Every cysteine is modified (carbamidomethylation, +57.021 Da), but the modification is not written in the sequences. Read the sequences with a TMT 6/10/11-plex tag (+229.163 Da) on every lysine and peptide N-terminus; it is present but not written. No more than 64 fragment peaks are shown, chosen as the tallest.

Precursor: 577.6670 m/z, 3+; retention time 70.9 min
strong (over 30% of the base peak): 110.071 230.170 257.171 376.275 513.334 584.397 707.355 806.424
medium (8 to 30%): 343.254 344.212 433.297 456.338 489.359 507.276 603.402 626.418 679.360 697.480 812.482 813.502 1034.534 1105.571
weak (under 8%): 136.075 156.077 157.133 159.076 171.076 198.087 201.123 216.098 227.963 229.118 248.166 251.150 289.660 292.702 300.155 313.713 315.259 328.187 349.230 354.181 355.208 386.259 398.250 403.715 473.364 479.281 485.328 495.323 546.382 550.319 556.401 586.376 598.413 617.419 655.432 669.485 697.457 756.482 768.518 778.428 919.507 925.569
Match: NYAEVIDALHK, very high, 99%
PTMs: only the fixed ones
Formula: C73[13C]8H129N17[15N]2O22
Share of listed intensity explained: 73%
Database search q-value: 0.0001
Stretches of unproven order: A3-E4
Fragment matches: y1 (376.28) | y2 (513.33) | y2 2+ (257.17) | y3 (626.42) | y3 2+ (313.71) | y4 (697.46) | y4 2+ (349.23) | y5 (812.48) | y6 (925.57) | b1 (344.21) | b2 (507.28) | b4 (707.36) | b5 (806.42) | b6 (919.51) | b7 (1034.53) | b8 (1105.57) | y2-H2O (495.32) | a2 (479.28) | a3 (550.32) | a4 (679.36) | a5 (778.43) | int EV-CO (201.12) | int EV (229.12) | int LH (251.15) | int AEV (300.16) | int VID (328.19) | immonium H (110.07) | immonium Y (136.08) | cleaved tag (230.17)

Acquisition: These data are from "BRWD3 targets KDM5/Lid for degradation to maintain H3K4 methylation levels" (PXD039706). The sample is from Drosophila melanogaster. Conditions of this sample: material: embryos; time: 18-24 h after egg laying; extract: anti-HA immunoprecipitation; mixed conditions: BRWD3-HA IP and Oregon-R control IP, 3 replicates each. Enzyme used for proteolysis: trypsin. Fragmentation was carried out by HCD, with Orbitrap Fusion as the instrument.